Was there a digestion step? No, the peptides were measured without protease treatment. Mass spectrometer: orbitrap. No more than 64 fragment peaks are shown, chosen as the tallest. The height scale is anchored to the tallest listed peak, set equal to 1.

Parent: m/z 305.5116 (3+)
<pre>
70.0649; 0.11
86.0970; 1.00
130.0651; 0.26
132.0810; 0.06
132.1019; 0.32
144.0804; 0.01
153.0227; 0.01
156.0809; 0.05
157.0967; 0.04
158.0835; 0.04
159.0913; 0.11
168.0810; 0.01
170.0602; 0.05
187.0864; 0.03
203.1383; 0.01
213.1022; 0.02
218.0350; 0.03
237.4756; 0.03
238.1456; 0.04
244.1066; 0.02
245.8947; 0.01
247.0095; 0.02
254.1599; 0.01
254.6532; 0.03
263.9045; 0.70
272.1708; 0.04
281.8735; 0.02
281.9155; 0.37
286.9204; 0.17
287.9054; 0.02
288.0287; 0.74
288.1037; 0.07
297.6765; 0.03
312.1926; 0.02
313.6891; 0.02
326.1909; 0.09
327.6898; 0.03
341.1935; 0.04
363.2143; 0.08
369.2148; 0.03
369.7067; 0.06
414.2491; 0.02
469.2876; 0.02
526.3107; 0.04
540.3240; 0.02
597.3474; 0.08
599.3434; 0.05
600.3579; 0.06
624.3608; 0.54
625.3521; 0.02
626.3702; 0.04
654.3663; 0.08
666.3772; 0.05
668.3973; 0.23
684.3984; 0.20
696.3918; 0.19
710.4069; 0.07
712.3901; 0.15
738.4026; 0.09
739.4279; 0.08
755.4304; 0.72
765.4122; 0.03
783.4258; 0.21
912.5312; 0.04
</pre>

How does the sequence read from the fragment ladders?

Charge 3+ and m/z 305.5116 put the neutral mass of the precursor at 913.513 Da.

b series (read from the N-terminus; start 1.007, a proton):
b 341.1935: +340.1862 = an unread stretch
b 469.2876: +128.0941 = K
b 526.3107: +57.0231 = G
b 712.3901: +186.0794 = W
b 783.4258: +71.0357 = A
From the last b ion to the whole peptide (MH+, less water): 113.08 = L/I

That gives [340.1862 Da]KGWAL; these steps do not settle the rest. Mass does not tell L from I, so L stands for either.

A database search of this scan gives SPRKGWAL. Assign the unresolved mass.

SPR accounts for the 340.1862 gap (calc. 340.186).
Whole peptide: calculated 913.513 Da, measured 913.513.

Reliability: confident
Identified fragments:
70.0649: imm(P)
86.0970: imm(L/I)
132.1019: y(1)
157.0967: a(2)
159.0913: imm(W)
203.1383: y(2)
254.6532: b(5)-H2O^2+
341.1935: b(3)
414.2491: y(7)^2+
469.2876: b(4)
526.3107: b(5)
684.3984: a(6)
696.3918: internal PRKGWA
712.3901: b(6)
755.4304: a(7)
765.4122: b(7)-H2O
783.4258: b(7)